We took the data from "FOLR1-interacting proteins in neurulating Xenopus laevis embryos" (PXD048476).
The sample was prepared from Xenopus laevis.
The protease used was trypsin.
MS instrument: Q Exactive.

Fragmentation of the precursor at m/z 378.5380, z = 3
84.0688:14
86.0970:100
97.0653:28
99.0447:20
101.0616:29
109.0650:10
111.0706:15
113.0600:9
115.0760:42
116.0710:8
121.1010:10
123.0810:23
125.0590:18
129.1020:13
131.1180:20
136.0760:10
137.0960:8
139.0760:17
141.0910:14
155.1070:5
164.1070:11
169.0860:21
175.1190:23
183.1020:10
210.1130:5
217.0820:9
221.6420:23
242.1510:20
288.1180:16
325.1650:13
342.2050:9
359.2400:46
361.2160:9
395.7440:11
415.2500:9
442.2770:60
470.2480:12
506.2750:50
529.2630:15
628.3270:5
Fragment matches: [(86.0970, "imm. L/I"), (175.1190, "y1"), (242.1510, "b2"), (288.1180, "internal-TDA"), (359.2400, "y3"), (442.2770, "y4-64"), (506.2750, "y4"), (529.2630, "b5"), (628.3270, "b6")]
Interpretation: IQTDAVM[+15.9949]ALR
Match confidence: 50%
Lower-ranked matches: LQTDAVM[+15.9949]ALR (50%)
Leucine and isoleucine cannot be told apart here.
Precursor neutral mass: 1132.592 Da